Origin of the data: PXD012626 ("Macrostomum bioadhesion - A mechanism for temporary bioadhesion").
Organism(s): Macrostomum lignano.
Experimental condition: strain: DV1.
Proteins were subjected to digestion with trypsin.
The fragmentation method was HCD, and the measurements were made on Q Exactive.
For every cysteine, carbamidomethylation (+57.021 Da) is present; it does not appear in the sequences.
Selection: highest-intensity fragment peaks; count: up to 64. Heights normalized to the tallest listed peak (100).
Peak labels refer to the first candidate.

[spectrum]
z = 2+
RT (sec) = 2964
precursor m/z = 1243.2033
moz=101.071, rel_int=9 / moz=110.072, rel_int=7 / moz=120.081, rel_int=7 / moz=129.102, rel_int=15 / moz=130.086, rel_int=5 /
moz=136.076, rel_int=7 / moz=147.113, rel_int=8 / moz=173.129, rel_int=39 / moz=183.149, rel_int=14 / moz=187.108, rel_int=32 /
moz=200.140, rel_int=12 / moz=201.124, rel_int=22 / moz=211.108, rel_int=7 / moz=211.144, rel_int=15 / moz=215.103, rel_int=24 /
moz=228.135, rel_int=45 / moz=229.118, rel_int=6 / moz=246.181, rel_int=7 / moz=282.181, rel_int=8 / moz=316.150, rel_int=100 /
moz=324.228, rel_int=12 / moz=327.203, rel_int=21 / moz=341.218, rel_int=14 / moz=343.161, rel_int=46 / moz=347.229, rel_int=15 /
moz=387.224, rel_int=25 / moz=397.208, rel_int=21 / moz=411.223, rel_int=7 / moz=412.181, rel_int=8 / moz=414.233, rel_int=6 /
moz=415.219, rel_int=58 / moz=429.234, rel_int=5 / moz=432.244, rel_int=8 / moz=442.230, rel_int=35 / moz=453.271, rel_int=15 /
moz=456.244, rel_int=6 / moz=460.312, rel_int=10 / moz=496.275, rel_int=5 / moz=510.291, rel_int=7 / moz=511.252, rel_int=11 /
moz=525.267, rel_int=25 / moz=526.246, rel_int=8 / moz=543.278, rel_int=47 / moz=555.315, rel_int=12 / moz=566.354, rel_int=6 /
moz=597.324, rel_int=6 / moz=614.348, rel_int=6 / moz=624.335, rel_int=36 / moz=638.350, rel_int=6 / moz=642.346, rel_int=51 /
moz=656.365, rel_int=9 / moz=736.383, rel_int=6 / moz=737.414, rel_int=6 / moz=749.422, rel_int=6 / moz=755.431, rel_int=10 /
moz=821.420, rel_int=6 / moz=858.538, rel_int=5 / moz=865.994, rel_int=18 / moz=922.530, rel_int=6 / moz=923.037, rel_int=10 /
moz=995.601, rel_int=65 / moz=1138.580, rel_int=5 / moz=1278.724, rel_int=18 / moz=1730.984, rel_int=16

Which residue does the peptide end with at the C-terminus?
The residue is lysine (K).

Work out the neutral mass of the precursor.
The neutral mass is 2484.392 Da, from (m/z − 1.00728) × 2.

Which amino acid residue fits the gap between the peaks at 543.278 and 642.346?
For a gap of 99.068, the match is valine (V), with residue mass 99.068.

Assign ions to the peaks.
[(101.07, "immonium Q"), (110.07, "immonium H"), (129.10, "y_1-H2O"), (130.09, "y_1-NH3"), (147.11, "y_1"), (173.13, "a_2"), (183.15, "internal LP-CO"), (187.11, "internal DV-CO"), (200.14, "internal VQ-CO"), (201.12, "b_2"), (211.14, "internal LP"), (215.10, "internal DV"), (228.14, "internal VQ"), (229.12, "internal ID"), (246.18, "y_2"), (316.15, "b_3"), (324.23, "internal LPL"), (327.20, "internal VQV"), (341.22, "internal QVL"), (343.16, "internal DVQ"), (347.23, "y_3"), (387.22, "a_4"), (397.21, "b_4-H2O"), (411.22, "internal LEPA"), (415.22, "b_4"), (442.23, "internal DVQV"), (453.27, "internal PLLE"), (456.24, "internal IDVQ"), (460.31, "y_4"), (525.27, "b_5-H2O"), (526.25, "b_5-NH3"), (543.28, "b_5"), (614.35, "a_6"), (624.34, "b_6-H2O"), (642.35, "b_6"), (737.41, "b_7-H2O"), (755.43, "b_7"), (858.54, "y_7"), (865.99, "y_15++"), (922.53, "y_16++"), (923.04, "y_16++ 13C"), (995.60, "y_8"), (1278.72, "y_11"), (1730.98, "y_15")]

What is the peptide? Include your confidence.
SIDVQVLPLLEPADHREIITVK
Conf.: very strong

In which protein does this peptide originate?
Ig-like domain-containing protein (A0A1I8I158), residues 544 to 565; number of other genes with the same peptide: 3.

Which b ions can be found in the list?
b2, b3, b4, b5, b6 and b7.